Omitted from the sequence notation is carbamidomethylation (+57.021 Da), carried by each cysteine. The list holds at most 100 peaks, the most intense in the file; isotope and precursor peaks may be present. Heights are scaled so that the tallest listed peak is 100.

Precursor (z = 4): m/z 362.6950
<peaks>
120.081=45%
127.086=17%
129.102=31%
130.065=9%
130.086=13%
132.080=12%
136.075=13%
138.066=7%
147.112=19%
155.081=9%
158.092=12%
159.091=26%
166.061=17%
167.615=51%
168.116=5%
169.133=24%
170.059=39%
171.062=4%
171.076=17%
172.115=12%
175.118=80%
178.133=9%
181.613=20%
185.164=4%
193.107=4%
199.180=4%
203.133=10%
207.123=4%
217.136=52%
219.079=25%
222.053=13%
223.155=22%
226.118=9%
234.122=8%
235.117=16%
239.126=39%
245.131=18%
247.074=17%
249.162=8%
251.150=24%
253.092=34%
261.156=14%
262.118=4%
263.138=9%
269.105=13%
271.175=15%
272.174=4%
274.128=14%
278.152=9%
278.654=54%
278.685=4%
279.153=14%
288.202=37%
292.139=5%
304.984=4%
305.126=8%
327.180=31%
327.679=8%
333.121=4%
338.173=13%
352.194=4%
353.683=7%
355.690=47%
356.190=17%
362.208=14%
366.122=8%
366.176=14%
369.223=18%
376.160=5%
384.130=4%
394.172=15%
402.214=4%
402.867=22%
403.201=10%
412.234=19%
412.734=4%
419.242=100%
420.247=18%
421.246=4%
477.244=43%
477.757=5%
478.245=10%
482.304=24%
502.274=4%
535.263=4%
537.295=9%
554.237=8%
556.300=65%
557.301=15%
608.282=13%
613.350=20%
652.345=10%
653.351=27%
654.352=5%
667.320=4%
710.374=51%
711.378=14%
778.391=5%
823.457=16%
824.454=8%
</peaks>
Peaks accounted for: 127.086 [b_3+++] | 155.081 [internal GP] | 158.092 [y_1-NH3+] | 175.118 [y_1+] | 181.613 [b_3-NH3++] | 207.123 [internal PH-CO] | 217.136 [internal ML-CO] | 219.079 [internal DM-CO] | 223.155 [internal LH-CO] | 235.117 [internal PH] | 239.126 [b_4-NH3++] | 245.131 [internal ML] | 247.074 [internal DM] | 251.150 [internal LH] | 253.092 [internal HD] | 269.105 [internal HM] | 271.175 [y_2-NH3+] | 278.654 [y_4++] | 279.153 [y_4++ M+1] | 288.202 [y_2+] | 292.139 [internal GPH] | 327.180 [y_5++] | 327.679 [y_5++ M+1] | 355.690 [y_6++] | 356.190 [y_6++ M+1] | 366.176 [internal LHD] | 384.130 [internal HDM] | 402.214 [y_3-NH3+] | 402.867 [y_10+++] | 403.201 [y_10+++ M+1] | 412.234 [y_7++] | 412.734 [y_7++ M+1] | 419.242 [y_3+] | 420.247 [y_3+ M+1] | 421.246 [y_3+ M+2] | 477.244 [b_4-NH3+] | 477.757 [y_8++] | 478.245 [b_4-NH3+ M+1] | 535.263 [y_9++] | 556.300 [y_4+] | 557.301 [y_4+ M+1] | 608.282 [b_5-NH3+] | 653.351 [y_5+] | 654.352 [y_5+ M+1] | 710.374 [y_6+] | 711.378 [y_6+ M+1] | 778.391 [b_7-NH3+] | 823.457 [y_7+] | 824.454 [y_7+ M+1]
Candidate peptides:
1. KLHDMLGPHMLR (0.99)
Theoretical neutral mass: 1446.7588 Da; Share of listed intensity explained: 63%; Bonds covered: 10 of 11; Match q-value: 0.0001; Source protein: Chromodomain-helicase-DNA-binding protein 4 (Chd4, Q6PDQ2); Location: 938-949; Protein's organism: Mus musculus; Precursor neutral mass: 1446.751 Da; Residues the ladder does not order: K1-L2

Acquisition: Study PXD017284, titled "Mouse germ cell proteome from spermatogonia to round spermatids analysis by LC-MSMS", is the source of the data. Organism of origin: Mus musculus. Recorded for this sample: material: male germ cells; fraction: fraction 5. enzyme=trypsin. Acquisition: HCD on Q Exactive HF.